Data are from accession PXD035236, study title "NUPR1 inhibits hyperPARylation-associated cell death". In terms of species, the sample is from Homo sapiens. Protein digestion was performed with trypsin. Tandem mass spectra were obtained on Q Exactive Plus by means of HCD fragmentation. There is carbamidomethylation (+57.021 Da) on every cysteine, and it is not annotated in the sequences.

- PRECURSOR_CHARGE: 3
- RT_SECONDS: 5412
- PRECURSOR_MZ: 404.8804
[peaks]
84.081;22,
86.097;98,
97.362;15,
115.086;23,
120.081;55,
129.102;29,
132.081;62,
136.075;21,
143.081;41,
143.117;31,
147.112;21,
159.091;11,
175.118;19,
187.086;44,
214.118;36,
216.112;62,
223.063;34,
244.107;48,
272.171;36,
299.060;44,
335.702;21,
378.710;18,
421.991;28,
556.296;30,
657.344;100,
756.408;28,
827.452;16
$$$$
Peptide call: GWAAAVTFHPR - firm
Chemical formula: C57H81N17O13
Theoretical neutral mass: 1211.6200 Da
Matched intensity: 40%
Cleavages seen: 5 of 10
From protein: Phosphoribosylformylglycinamidine synthase (PFAS, O15067)
Order taken from the database: G1-W2, V6-H9
Peak assignments: 175.118 is y1; 272.171 is y2; 756.408 is y6; 378.710 is y6^2+; 827.452 is y7; 244.107 is b2; 216.112 is a2; 115.086 is AA-CO internal; 143.081 is AA internal; 214.118 is AAA internal; 120.081 is Imm-F; 159.091 is Imm-W